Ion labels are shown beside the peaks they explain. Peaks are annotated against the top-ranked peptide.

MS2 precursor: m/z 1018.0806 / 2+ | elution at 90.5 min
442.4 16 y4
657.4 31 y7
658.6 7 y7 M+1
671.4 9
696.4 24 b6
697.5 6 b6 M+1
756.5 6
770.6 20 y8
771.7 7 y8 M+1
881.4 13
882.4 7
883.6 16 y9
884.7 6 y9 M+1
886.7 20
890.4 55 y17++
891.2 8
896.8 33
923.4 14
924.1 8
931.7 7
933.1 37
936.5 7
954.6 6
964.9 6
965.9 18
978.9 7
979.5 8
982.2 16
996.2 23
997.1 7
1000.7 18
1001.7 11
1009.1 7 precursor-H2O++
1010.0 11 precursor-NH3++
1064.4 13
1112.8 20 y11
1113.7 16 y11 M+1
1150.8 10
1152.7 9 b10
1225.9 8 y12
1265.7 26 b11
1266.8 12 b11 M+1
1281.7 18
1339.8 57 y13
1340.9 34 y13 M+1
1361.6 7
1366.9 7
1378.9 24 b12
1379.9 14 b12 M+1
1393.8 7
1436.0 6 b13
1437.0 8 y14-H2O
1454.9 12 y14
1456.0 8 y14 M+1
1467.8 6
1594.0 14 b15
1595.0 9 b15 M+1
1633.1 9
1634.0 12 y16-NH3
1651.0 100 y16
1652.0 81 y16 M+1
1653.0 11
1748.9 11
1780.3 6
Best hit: [Carbamidomethyl]-AQKPVDNITQIIGGTPVVK
ID confidence: more likely than not

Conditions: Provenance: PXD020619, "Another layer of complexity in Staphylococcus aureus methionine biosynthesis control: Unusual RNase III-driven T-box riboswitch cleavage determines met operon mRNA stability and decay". The sample analysed here came from Staphylococcus aureus subsp. aureus str. Newman. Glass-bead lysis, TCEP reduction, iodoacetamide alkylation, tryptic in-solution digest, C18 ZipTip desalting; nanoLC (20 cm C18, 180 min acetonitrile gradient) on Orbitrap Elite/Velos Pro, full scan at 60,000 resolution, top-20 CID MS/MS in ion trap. Recorded for this sample: strain: Newman; material: cells; medium: chemically defined medium without methionine; treatment: methionine addition after methionine deprivation; dose: 10 mM methionine; time: 60 min after methionine addition; method: Orbitrap Elite, label-free. Protein cleavage by trypsin. Precursor fragmentation: CID. Fragment tolerance: 0.5 m/z.